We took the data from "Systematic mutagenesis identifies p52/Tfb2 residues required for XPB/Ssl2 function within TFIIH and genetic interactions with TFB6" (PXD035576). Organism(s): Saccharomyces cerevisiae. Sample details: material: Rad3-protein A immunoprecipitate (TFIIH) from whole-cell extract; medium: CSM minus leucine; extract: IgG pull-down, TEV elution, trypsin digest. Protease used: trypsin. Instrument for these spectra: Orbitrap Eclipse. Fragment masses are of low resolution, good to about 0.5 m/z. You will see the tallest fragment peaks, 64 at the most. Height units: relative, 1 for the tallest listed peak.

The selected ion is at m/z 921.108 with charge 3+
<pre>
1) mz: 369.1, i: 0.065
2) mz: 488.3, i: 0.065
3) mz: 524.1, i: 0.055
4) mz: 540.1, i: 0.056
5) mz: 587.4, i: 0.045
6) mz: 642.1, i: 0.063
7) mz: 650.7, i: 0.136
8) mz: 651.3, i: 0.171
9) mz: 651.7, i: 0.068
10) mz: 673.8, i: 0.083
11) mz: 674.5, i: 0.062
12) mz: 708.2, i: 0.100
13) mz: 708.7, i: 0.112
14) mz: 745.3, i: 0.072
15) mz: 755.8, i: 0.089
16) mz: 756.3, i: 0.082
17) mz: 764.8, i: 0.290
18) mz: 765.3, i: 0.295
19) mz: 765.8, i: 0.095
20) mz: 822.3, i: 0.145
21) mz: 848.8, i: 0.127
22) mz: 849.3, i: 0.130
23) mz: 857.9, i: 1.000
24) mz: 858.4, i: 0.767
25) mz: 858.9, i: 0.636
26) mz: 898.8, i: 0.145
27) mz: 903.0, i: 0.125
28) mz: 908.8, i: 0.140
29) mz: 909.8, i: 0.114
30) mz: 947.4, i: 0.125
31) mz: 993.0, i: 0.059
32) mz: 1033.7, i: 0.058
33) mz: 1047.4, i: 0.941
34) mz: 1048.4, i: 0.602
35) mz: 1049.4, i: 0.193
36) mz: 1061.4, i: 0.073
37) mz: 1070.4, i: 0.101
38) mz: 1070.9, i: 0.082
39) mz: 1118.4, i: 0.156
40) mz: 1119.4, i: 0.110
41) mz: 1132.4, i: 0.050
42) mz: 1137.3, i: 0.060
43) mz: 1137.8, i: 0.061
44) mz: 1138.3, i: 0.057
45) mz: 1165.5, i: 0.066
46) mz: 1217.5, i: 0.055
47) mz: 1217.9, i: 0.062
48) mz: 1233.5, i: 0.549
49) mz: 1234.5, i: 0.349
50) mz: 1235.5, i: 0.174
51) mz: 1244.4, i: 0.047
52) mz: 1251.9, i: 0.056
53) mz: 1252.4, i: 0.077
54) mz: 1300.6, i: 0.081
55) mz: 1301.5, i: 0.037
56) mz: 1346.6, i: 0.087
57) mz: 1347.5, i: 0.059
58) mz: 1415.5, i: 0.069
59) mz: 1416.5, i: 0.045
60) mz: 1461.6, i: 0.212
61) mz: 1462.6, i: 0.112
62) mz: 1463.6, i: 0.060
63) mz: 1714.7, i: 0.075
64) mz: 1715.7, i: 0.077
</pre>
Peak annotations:
| m/z | ion |
|---|---|
| 488.3 | y_4 |
| 587.4 | y_5 +V |
| 745.3 | y_7 +GT |
| 947.4 | y_9 +SD |
| 1061.4 | y_10 +N |
| 1118.4 | y_11 +G |
| 1233.5 | y_12 +N(+0.98) |
| 1346.6 | y_13 +I |
| 673.8 | y_13^2+ |
| 1461.6 | y_14 +D |
| 1714.7 | y_17 +PGV |
| 857.9 | y_17^2+ |
| 1217.5 | y_23^2+ |
| 540.1 | b_5 |
| 1047.4 | b_9 |
| 524.1 | b_9^2+ |
| 1300.6 | b_12 +PGV |
| 651.3 | b_12^2+ |
| 1415.5 | b_13 +D |
| 708.7 | b_13^2+ |
| 765.3 | b_14^2+ +I |
| 822.3 | b_15^2+ +N(+0.98) |
| 1137.3 | b_22^2+ |
| 848.8 | y_17-18^2+ |
| 755.8 | b_14-18^2+ |
| 898.8 | b_17-18^2+ |
| 1048.4 | b_9 isotope |
| 1119.4 | y_11 isotope |
| 1234.5 | y_12 isotope |
| 1301.5 | b_12 isotope |
| 1347.5 | y_13 isotope |
| 1416.5 | b_13 isotope |
| 1462.6 | y_14 isotope |
| 1715.7 | y_17 isotope |
Proposed peptide: GNRPDFTMQPGVDIN(+0.98)GNSDGTVDILK, high, 98%
Mods: deamidation on N15
Elemental formula: C116H185N33O43S
Theoretical neutral mass: 2760.3025 Da
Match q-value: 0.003
From protein: General transcription and DNA repair factor IIH subunit TFB1 (TFB1, P32776)
Measured neutral mass: 2760.302 Da
Order not shown by the fragments: G1-R3, P4-D5, F6-Q9, P10-V12, S18-D19, G20-T21, D23-K26